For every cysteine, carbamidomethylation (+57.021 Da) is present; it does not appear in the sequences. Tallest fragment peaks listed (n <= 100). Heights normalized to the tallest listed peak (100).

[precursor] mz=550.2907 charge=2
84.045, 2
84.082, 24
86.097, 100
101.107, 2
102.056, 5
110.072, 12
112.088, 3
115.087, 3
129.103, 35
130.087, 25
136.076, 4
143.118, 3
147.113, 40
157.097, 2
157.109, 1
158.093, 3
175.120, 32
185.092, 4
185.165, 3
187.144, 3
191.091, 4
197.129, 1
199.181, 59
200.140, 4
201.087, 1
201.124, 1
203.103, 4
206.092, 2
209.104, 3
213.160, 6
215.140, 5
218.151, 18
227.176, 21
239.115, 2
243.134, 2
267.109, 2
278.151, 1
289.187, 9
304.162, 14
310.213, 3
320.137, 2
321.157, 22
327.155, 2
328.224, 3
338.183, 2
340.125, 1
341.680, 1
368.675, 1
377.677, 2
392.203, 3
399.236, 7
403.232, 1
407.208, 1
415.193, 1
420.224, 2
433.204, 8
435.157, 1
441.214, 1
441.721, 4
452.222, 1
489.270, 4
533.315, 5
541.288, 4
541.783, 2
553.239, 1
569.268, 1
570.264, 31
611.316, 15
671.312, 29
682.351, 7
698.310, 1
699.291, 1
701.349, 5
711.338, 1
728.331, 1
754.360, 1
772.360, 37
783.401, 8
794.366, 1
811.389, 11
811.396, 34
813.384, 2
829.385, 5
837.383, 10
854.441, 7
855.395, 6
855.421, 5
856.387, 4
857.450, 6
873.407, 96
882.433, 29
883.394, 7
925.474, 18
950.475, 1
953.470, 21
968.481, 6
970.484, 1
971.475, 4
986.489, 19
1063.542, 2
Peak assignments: 147.11 = y1+ +K; 218.15 = y2+ +A; 289.19 = y3+ +A; 489.27 = y5+ +AE; 701.35 = y7+ +PD; 857.45 = y8+ +R; 986.49 = y9+ +E; 243.13 = b2+ +IE; 399.24 = b3+ +R; 611.32 = b5+ +PD; 682.35 = b6+ +A; 341.68 = b6++; 811.40 = b7+ +E; 882.43 = b8+ +A; 441.72 = b8++; 953.47 = b9+ +A; 129.10 = y1-H2O+; 130.09 = y1-NH3+; 200.14 = y2-H2O+; 201.12 = y2-NH3+; 420.22 = y8-H2O++; 968.48 = y9-H2O+; 794.37 = b7-NH3+; 433.20 = b8-NH3++; 215.14 = a2+; 783.40 = a7+; 854.44 = a8+; 925.47 = a9+; 541.29 = precursor-H2O++; 541.78 = precursor-NH3++; 84.05 = imm E-H2O; 84.08 = imm K-NH3; 86.10 = imm L/I; 101.11 = imm K; 102.06 = imm E; 112.09 = imm R-NH3
Call: IERPDAEAAK - 0.99
Modifications: none
Formula: C46H78N14O17
Precursor error: -0.1 ppm
Cleavages seen: 8 of 9
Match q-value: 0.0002
Protein: AAA ATPase forming ring-shaped complexes (arc, A0ABY3ZAC1)
Position in protein: 415-424
Species: Streptomyces rimosus
Measured neutral mass: 1098.567 Da

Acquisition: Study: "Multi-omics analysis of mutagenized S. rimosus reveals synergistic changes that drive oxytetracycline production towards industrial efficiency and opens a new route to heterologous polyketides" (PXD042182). Organism of origin: Streptomyces rimosus subsp. rimosus. Protease: trypsin. Instrument for these spectra: Q Exactive HF. Where isotope peaks gave a fragment's charge, it was converted to its singly charged m/z.